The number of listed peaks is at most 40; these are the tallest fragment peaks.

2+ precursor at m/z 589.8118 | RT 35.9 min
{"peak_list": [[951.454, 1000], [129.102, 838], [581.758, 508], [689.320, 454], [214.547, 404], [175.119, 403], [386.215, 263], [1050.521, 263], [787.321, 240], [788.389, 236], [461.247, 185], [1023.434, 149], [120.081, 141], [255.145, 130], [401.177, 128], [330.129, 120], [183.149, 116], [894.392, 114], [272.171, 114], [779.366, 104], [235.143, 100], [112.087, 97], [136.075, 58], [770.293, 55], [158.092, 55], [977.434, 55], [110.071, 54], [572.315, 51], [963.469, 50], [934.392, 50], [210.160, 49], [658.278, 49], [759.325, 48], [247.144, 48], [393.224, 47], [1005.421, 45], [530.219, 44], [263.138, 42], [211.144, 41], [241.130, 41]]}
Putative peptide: KVYVTSDNPR, firm
PTMs: none
Molecular formula: C51H83N15O17
Precursor error: -0.1 ppm
Cleavages seen: 7 of 9
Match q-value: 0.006
Order not fixed by the main ion series: T5-D7
Assigned peaks:
112.09,imm R-NH3
136.08,imm Y
158.09,y(1)-NH3
175.12,y(1)
210.16,b(2)-H2O
211.14,b(2)-NH3
235.14,internal VY-CO
255.15,y(2)-NH3
263.14,internal VY
272.17,y(2)
386.22,y(3)
689.32,y(6)
788.39,y(7)
951.45,y(8)
1050.52,y(9)
Probably co-isolated: REDEQEFAR (2+), giving y(3) 393.22, b(3) 401.18, b(4) 530.22, b(5) 658.28, y(6) 779.37, b(6) 787.32, y(7) 894.39, b(7) 934.39, b(8) 1005.42, y(8) 1023.43

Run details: The sample: organism: microbial mat metagenome (Epsilon- and Gammaproteobacteria); material: filamentous microbial biofilm; setting: shallow-water marine gas vent, about 3 m depth; extract: total protein, Laemmli buffer and urea, in-gel trypsin digest; method: label-free nanoLC-MS/MS, C18, Q Exactive HF, data-dependent acquisition. The protease used was trypsin.